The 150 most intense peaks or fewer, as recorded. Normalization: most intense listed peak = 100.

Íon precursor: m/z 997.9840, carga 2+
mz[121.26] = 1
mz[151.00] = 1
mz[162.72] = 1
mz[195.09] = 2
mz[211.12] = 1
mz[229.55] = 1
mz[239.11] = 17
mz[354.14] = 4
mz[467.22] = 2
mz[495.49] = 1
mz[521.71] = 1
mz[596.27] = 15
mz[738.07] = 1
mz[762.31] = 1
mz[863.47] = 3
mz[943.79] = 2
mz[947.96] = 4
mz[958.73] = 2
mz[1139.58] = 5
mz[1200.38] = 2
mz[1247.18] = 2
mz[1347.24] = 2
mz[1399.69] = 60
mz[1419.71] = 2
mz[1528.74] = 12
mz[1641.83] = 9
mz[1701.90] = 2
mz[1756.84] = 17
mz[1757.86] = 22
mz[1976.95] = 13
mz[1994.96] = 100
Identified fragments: y7 863.47, y9 +FE 1139.58, y11 +PY 1399.69, y12 +E 1528.74, y13 +L 1641.83, y14 +N(deam) 1756.84, b2 +TH 239.11, b3 +N(deam) 354.14, b4 +L 467.22, b5 +E 596.27, a2 211.12, precursor 1994.96, y14 isotope 1757.86
First choice: THN(deam)LEPYFESFINNLR
Est. probability: 0.90
Mods: deamidation on N3 | Calculated monoisotopic mass: 1993.9534 Da | Precursor mass error: +0.0 ppm | Organism: Homo sapiens

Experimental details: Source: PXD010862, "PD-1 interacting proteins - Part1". Source organism: Mus musculus. Sample details: material: CD4+ effector T cells; extract: Strep-Tactin affinity purification of PD-1 complexes. Protease for the digest: trypsin. Instrument of acquisition: Orbitrap Fusion Lumos. Fragments with a clear isotope pattern were recalculated as singly charged ions.